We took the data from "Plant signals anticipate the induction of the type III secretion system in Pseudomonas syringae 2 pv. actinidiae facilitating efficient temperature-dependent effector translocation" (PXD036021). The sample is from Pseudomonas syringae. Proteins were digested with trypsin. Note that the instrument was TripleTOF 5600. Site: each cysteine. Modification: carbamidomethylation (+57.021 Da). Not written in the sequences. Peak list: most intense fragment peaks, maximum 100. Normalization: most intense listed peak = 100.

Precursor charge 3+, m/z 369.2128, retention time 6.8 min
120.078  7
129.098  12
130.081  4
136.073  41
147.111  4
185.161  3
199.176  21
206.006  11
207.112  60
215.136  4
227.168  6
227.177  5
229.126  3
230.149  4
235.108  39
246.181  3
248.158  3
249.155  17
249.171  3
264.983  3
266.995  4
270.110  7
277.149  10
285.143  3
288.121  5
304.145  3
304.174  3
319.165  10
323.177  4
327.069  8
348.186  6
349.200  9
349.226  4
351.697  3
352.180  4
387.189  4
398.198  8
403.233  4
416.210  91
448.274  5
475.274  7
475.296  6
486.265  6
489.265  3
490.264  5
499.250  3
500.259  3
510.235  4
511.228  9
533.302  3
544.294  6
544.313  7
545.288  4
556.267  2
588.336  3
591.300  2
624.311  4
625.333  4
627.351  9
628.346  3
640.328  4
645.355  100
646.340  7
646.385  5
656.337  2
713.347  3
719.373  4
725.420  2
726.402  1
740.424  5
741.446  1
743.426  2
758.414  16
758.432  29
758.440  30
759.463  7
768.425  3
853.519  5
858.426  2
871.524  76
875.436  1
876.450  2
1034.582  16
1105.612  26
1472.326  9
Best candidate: AYILTKPGDK (confidence 80%); else AYIITKPGDK (confidence 15%)
The I/L forms fit the peaks equally well.
Annotation (first sequence):
136.073,imm Y
147.111,y1
207.112,a2
215.136,internal LT
227.177,internal IL
230.149,internal TK
235.108,b2
270.110,internal PGD
319.165,y3
323.177,y6^2+
348.186,b3
398.198,y4-H2O
416.210,y4
544.313,y5
627.351,y6-H2O
645.355,y6
740.424,y7-H2O
758.440,y7
853.519,y8-H2O
871.524,y8
1034.582,y9